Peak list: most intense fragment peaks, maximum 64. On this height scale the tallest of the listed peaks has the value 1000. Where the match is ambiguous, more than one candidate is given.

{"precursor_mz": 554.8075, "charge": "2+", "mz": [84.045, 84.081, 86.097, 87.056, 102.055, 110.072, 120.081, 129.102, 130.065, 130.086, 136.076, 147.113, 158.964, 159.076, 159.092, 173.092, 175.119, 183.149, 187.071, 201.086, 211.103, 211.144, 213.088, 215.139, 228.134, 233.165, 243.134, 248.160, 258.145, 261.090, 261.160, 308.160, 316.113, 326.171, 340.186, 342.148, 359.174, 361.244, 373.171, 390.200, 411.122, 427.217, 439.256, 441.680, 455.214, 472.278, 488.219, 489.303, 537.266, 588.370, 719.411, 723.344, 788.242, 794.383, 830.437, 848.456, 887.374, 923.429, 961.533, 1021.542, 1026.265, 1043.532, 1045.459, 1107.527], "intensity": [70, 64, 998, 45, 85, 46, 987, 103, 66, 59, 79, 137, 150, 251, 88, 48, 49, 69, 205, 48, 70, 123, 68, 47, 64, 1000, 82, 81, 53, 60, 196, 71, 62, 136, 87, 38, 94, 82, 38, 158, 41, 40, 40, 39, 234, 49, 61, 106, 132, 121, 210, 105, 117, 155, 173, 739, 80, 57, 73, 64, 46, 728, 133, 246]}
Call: FIEMVQLTK, 99%
Modifications: none
Calculated mass: 1107.5998 Da
Explained intensity: 59%
Bond coverage: 8 of 8
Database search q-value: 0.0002
Protein match: ABC uptake transporter, ATP-binding protein (NVIE_024160, A0A060HT69)
Species: Nitrososphaera viennensis
Neutral mass: 1107.600 Da
Fragment matches: 84.045 -> E-H2O immonium | 84.081 -> K-NH3 immonium | 86.097 -> L/I immonium | 102.055 -> E immonium | 120.081 -> F immonium | 129.102 -> y1-H2O | 130.086 -> y1-NH3 | 147.113 -> y1 | 215.139 -> internal LT | 228.134 -> internal VQ | 233.165 -> a2 | 243.134 -> internal IE | 248.160 -> y2 | 261.090 -> internal EM | 261.160 -> b2 | 359.174 -> internal MVQ | 361.244 -> y3 | 390.200 -> b3 | 472.278 -> y4-NH3 | 488.219 -> internal EMVQ | 489.303 -> y4 | 588.370 -> y5 | 719.411 -> y6 | 830.437 -> y7-H2O | 848.456 -> y7 | 961.533 -> y8

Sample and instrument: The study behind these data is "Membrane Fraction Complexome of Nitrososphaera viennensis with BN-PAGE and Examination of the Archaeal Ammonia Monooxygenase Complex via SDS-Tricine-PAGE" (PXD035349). The material is from Nitrososphaera viennensis EN76. Enzyme: trypsin. Instrument = Q Exactive HF. Peaks come from MaxQuant's processed lists, in which most multiply charged fragments are given as 1+.